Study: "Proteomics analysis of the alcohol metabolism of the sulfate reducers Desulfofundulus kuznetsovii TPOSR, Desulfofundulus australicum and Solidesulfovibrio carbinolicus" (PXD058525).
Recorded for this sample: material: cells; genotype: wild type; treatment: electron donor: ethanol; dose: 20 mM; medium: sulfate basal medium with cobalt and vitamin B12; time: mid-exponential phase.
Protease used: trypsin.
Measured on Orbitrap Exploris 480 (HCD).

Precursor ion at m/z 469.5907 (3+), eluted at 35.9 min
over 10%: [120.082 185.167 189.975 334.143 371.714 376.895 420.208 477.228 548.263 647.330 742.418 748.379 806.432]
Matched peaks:
420.208 y3 +MNR
477.228 y4 +G
548.263 y5 +A
647.330 y6 +V
748.379 y7 +T
742.418 b7-H2O
185.167 a2
334.143 ADF internal
120.082 immonium F
Candidate peptides:
  LVADFLTVAGMNR, probability 0.90
Calculated monoisotopic mass: 1405.7388 Da | Mass error: +8.2 ppm | Matched intensity: 88% | Cleavages seen: 5 of 12 | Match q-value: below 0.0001 | Source protein: Ribose-phosphate pyrophosphokinase (prs, A0A4V0YQP3) | Measured neutral mass: 1405.750 Da